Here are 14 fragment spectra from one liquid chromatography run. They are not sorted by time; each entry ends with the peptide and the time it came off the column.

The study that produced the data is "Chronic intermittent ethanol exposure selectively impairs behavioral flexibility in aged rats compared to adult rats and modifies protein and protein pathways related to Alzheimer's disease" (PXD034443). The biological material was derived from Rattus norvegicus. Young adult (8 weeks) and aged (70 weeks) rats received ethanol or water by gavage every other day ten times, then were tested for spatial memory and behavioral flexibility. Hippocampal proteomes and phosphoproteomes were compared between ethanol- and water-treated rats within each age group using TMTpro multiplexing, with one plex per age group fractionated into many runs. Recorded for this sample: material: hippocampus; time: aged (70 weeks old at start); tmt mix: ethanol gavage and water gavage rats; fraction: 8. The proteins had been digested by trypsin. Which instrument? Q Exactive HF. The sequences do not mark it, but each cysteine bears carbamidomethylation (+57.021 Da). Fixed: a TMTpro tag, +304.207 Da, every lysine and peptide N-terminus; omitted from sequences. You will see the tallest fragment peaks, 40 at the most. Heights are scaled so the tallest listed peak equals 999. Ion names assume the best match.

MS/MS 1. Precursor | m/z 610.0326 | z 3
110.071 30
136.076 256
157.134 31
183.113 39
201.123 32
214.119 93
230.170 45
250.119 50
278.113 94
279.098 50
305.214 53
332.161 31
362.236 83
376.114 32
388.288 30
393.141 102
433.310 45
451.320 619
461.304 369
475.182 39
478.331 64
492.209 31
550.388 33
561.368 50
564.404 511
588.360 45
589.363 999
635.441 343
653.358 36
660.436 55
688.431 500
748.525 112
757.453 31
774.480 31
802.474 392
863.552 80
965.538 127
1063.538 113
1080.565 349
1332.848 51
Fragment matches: {"imm(Y)": 136.076, "internal-VN": 214.119, "internal-NY-28": 250.119, "internal-NY": 278.113, "internal-YD": 279.098, "whole tag": 305.214, "b1": 362.236, "internal-NYD": 393.141, "a2": 433.310, "y1": 451.320, "b2": 461.304, "internal-VNYD": 492.209, "a3": 561.368, "y2": 564.404, "b3": 589.363, "y3": 635.441, "a4": 660.436, "b4": 688.431, "y4": 748.525, "a5": 774.480, "b5": 802.474, "y5": 863.552, "b6": 965.538, "b7-17": 1063.538, "b7": 1080.565}
Suggested sequence: GVQVNYDLALK (0.99)
Eluted at 74.1 min

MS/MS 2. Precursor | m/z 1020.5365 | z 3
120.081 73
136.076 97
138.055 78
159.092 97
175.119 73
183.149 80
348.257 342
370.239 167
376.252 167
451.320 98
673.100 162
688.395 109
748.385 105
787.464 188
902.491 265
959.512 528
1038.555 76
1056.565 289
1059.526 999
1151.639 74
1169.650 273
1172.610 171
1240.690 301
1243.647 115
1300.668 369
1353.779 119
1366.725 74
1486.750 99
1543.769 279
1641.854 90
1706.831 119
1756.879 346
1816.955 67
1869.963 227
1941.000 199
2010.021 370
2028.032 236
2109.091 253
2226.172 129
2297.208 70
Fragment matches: {"imm(Y)": 136.076, "imm(W)": 159.092, "y1": 175.119, "a1": 348.257, "b1": 376.252, "b5": 688.395, "b6": 787.464, "b7": 902.491, "b8": 959.512, "b9-18": 1038.555, "b9": 1056.565, "y9": 1059.526, "b10-18": 1151.639, "b10": 1169.650, "y10": 1172.610, "b11": 1240.690, "y11": 1243.647, "y12": 1300.668, "b12": 1353.779, "y13": 1486.750, "y14": 1543.769, "y15": 1706.831, "b16": 1816.955}
Suggested sequence: APSAGVDGPLALYGWGALPAENISLCR (0.99)
Eluted at 99.3 min

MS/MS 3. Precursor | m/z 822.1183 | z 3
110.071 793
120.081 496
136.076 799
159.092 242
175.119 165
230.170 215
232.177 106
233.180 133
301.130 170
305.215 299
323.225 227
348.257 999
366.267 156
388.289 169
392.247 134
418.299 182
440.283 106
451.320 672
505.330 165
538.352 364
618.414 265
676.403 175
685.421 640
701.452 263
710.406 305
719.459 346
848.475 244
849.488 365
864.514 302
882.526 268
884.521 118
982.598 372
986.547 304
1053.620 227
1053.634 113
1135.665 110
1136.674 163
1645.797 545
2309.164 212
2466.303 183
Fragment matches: {"imm(H)": 110.071, "imm(F)": 120.081, "imm(Y)": 136.076, "internal-YH": 301.130, "whole tag": 305.215, "b1": 392.247, "y1": 451.320, "b2": 505.330, "y2": 538.352, "b3": 618.414, "y3": 685.421, "b4-18": 701.452, "b4": 719.459, "b5-18": 864.514, "b5": 882.526, "b8-18": 1135.665}
Suggested sequence: SIITYVATYYHYFSK (0.99)
Eluted at 95.9 min

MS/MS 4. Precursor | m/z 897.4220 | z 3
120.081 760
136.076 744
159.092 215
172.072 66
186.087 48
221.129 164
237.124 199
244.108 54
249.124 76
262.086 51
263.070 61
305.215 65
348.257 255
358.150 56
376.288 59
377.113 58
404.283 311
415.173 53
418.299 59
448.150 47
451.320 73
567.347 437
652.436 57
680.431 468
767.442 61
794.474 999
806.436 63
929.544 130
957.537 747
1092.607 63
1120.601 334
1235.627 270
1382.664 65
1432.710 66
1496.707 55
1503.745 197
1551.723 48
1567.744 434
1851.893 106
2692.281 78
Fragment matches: {"imm(F)": 120.081, "imm(Y)": 136.076, "imm(W)": 159.092, "internal-NG": 172.072, "internal-NA": 186.087, "internal-TF-28": 221.129, "y2": 237.124, "internal-GW": 244.108, "internal-TF": 249.124, "internal-M[+15.9949]N": 262.086, "internal-DM[+15.9949]": 263.070, "whole tag": 305.215, "internal-GWN": 358.150, "a1": 376.288, "internal-DM[+15.9949]N": 377.113, "b1": 404.283, "internal-GWNG": 415.173, "internal-DM[+15.9949]NA": 448.150, "b2": 567.347, "a3": 652.436, "b3": 680.431, "b4": 794.474, "a5": 929.544, "b5": 957.537, "a6": 1092.607, "b6": 1120.601, "b7": 1235.627, "b8": 1382.664, "b9-64": 1432.710, "b9": 1496.707, "b10-64": 1503.745, "b10": 1567.744, "b13": 1851.893}
Suggested sequence: VYINYYDM[+15.9949]NAANVGWNGSTFA (0.99)
Eluted at 97.4 min

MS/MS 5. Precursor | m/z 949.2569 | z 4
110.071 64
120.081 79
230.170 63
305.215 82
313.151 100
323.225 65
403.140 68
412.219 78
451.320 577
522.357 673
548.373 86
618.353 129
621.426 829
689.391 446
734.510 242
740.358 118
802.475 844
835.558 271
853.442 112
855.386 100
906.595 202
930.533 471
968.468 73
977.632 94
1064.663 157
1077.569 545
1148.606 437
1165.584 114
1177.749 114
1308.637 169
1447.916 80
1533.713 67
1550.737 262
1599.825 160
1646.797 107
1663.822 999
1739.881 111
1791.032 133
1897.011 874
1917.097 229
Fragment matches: {"whole tag": 305.215, "internal-PSQ": 313.151, "internal-CQN": 403.140, "internal-PSQV": 412.219, "y1": 451.320, "y2": 522.357, "b3": 618.353, "y3": 621.426, "b4": 689.391, "y4": 734.510, "b5": 802.475, "y5": 835.558, "y6": 906.595, "b6": 930.533, "y7": 977.632, "y8": 1064.663, "b7": 1077.569, "b8": 1148.606, "y9": 1177.749, "b9": 1308.637, "b11-17": 1533.713, "b11": 1550.737, "b12-64": 1599.825, "b12-17": 1646.797, "b12": 1663.822, "y17": 1917.097}
Suggested sequence: ANQAIQM[+15.9949]ACQNLVDPGSSPSQVLSAATIVAK (0.99)
Eluted at 91.7 min

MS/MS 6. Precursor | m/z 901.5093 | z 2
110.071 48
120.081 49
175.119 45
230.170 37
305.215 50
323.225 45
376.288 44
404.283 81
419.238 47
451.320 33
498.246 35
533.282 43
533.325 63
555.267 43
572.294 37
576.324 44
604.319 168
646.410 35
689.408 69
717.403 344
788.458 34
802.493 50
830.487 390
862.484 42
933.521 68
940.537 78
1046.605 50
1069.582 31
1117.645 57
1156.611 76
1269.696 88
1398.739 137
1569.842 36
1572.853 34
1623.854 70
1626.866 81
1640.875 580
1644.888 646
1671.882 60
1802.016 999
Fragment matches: {"y1": 175.119, "whole tag": 305.215, "a1": 376.288, "b1": 404.283, "y4-17": 498.246, "b2": 533.325, "y5-17": 555.267, "y5": 572.294, "b3": 646.410, "b5": 862.484, "b6": 933.521, "y9": 940.537, "b7": 1046.605, "y10": 1069.582, "b8": 1117.645, "y11": 1156.611, "y12": 1269.696, "y13": 1398.739, "prec": 1802.016}
Suggested sequence: VELSEALALGPGWR (0.99)
Eluted at 90.6 min

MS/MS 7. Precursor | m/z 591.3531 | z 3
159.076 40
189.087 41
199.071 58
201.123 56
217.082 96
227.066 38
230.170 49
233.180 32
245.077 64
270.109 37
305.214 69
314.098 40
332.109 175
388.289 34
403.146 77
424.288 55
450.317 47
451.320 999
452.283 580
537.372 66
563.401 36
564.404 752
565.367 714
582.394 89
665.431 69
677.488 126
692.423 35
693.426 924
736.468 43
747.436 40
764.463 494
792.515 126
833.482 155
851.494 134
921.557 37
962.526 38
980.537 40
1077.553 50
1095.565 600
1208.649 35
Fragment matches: {"internal-AS": 159.076, "internal-SE-28": 189.087, "internal-SE-18": 199.071, "internal-SE": 217.082, "internal-ED-18": 227.066, "internal-ED": 245.077, "whole tag": 305.214, "internal-SED-18": 314.098, "internal-SED": 332.109, "internal-ASED": 403.146, "a1": 424.288, "y1": 451.320, "b1": 452.283, "a2": 537.372, "y2": 564.404, "b2": 565.367, "a3": 665.431, "y3": 677.488, "b3": 693.426, "a4": 736.468, "b4-17": 747.436, "b4": 764.463, "y4": 792.515, "b5-18": 833.482, "b5": 851.494, "y5": 921.557, "b6-18": 962.526, "b6": 980.537, "b7-18": 1077.553, "b7": 1095.565, "b8": 1208.649}
Suggested sequence: FIQASEDLLK (0.99)
Eluted at 84.2 min

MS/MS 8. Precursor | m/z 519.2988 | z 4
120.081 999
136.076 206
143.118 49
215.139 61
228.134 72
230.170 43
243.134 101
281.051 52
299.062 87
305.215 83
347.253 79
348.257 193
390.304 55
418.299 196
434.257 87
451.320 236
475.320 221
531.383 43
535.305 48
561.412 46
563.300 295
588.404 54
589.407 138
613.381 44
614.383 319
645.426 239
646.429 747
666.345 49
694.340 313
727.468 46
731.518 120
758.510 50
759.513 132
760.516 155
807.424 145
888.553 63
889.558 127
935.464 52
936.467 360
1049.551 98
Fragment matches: {"imm(Y)": 136.076, "whole tag": 305.215, "b1": 434.257, "y1": 451.320, "a2": 535.305, "b2": 563.300, "y2": 614.383, "a3": 666.345, "b3": 694.340, "y3": 727.468, "b4": 807.424, "b5": 936.467, "b6": 1049.551}
Suggested sequence: EEMLEIVQAIYK (0.99)
Eluted at 98.6 min

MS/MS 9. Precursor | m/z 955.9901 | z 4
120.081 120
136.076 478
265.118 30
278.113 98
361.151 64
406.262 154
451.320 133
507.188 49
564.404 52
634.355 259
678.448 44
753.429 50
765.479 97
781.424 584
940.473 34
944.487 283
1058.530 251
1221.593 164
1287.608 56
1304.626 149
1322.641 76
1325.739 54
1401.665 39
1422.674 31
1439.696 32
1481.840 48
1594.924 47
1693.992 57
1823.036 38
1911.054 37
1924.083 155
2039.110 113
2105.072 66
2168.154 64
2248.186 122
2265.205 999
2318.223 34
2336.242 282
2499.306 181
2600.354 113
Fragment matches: {"imm(F)": 120.081, "imm(Y)": 136.076, "internal-YT": 265.118, "internal-YN": 278.113, "b1": 406.262, "y1": 451.320, "y2": 564.404, "b3": 634.355, "y3": 678.448, "a4": 753.429, "y4": 765.479, "b4": 781.424, "b5": 944.487, "b6": 1058.530, "b7": 1221.593, "b8-18": 1304.626, "b8": 1322.641, "y9": 1325.739, "y10": 1481.840, "y11": 1594.924, "y12": 1693.992, "y13": 1823.036, "y14": 1924.083, "y15": 2039.110, "y16": 2168.154, "y17-17": 2248.186, "y17": 2265.205, "y18-18": 2318.223, "y18": 2336.242, "y19": 2499.306, "y20": 2600.354}
Suggested sequence: TPMFYNYTYAPEDTEVLRPYSNVSNLK (0.99)
Eluted at 85.3 min

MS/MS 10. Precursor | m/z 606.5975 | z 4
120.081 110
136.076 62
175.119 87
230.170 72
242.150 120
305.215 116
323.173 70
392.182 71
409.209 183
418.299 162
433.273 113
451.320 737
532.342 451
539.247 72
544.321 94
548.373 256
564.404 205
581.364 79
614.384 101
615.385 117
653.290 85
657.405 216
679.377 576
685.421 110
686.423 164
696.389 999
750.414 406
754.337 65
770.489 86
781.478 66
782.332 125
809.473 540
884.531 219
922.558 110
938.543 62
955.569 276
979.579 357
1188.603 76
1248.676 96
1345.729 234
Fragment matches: {"imm(Y)": 136.076, "whole tag": 305.215, "internal-PPGA": 323.173, "internal-YDI": 392.182, "b1": 418.299, "y1": 451.320, "internal-PPGASE": 539.247, "y2": 564.404, "b2": 581.364, "b3": 696.389, "a4": 781.478, "b4": 809.473, "b5": 922.558, "b6": 979.579, "y9": 1248.676, "y10": 1345.729}
Suggested sequence: LYDILGVPPGASENELK (0.99)
Eluted at 92.7 min

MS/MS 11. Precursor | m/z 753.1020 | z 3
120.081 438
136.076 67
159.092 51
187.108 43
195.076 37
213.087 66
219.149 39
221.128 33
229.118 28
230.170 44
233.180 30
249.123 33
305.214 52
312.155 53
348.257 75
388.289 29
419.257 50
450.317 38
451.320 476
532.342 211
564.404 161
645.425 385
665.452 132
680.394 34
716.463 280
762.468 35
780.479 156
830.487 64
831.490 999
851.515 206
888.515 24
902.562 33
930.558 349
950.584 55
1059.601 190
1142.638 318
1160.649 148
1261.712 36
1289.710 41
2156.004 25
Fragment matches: {"imm(F)": 120.081, "internal-TF-28": 221.128, "internal-VE": 229.118, "internal-TF": 249.123, "whole tag": 305.214, "b1": 419.257, "y1": 451.320, "b2": 532.342, "y2": 564.404, "b3": 645.425, "y3": 665.452, "b4": 716.463, "y4-18": 762.468, "y4": 780.479, "b5": 831.490, "y5": 851.515, "a6": 902.562, "b6": 930.558, "y6": 950.584, "b7": 1059.601, "b8-18": 1142.638, "b8": 1160.649, "b9-18": 1289.710}
Suggested sequence: NLLADVETFVADTLK (0.99)
Eluted at 107.1 min

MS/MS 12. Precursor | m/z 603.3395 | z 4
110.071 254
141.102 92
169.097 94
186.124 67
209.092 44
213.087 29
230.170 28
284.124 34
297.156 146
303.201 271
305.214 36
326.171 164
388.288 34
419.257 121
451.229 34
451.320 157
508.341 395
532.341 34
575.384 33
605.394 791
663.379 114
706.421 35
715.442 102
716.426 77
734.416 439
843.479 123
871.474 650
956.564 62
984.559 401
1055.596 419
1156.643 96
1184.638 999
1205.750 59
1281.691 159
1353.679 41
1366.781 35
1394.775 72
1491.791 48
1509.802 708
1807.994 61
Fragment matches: {"imm(H)": 110.071, "internal-PA-28": 141.102, "internal-PA": 169.097, "internal-DP": 213.087, "internal-DPA": 284.124, "internal-PAQ": 297.156, "y3^2+": 303.201, "whole tag": 305.214, "internal-PLD": 326.171, "b1": 419.257, "internal-HLAE": 451.229, "y1": 451.320, "y2": 508.341, "y3": 605.394, "b3": 663.379, "a4": 706.421, "y4-18": 715.442, "y4-17": 716.426, "b4": 734.416, "a5": 843.479, "b5": 871.474, "a6": 956.564, "b6": 984.559, "b7": 1055.596, "a8": 1156.643, "b8": 1184.638, "b9": 1281.691, "a10": 1366.781, "b10": 1394.775, "b11-18": 1491.791, "b11": 1509.802}
Suggested sequence: NPFAHLAEPLDPAQPGK (0.99)
Eluted at 71.7 min

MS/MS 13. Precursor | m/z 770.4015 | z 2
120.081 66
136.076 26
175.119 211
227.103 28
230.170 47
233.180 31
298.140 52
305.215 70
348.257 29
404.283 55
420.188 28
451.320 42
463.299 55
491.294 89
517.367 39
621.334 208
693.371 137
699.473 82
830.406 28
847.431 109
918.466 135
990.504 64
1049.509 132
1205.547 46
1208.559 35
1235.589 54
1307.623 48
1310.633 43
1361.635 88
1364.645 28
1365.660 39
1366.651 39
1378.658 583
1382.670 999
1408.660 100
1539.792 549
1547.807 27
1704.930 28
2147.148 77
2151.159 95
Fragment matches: {"imm(F)": 120.081, "y1": 175.119, "internal-APE": 298.140, "whole tag": 305.215, "y3-17": 420.188, "a1": 463.299, "b1": 491.294, "y5": 621.334, "b3": 693.371, "y7-17": 830.406, "y7": 847.431, "y8": 918.466, "b6": 990.504, "y9": 1049.509, "prec": 1539.792}
Suggested sequence: WMAPEALFDR (0.99)
Eluted at 86.7 min

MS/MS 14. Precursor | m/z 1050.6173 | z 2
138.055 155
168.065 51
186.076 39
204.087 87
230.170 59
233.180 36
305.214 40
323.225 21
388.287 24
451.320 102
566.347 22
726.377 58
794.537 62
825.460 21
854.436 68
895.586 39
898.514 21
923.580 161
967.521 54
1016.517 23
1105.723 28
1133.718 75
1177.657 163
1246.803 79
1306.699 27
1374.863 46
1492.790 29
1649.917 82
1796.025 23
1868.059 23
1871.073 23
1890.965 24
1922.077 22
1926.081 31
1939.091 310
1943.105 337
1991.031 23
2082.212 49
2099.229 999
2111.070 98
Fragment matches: {"whole tag": 305.214, "y1": 451.320, "y2": 566.347, "y3": 726.377, "b2": 794.537, "b9^2+": 825.460, "y4": 854.436, "a3": 895.586, "b3": 923.580, "y5": 967.521, "a5": 1105.723, "b5": 1133.718, "y7": 1177.657, "b6": 1246.803, "y8": 1306.699, "b7": 1374.863, "b9": 1649.917}
Suggested sequence: GKEPLLQCDK (0.99)
Eluted at 46.9 min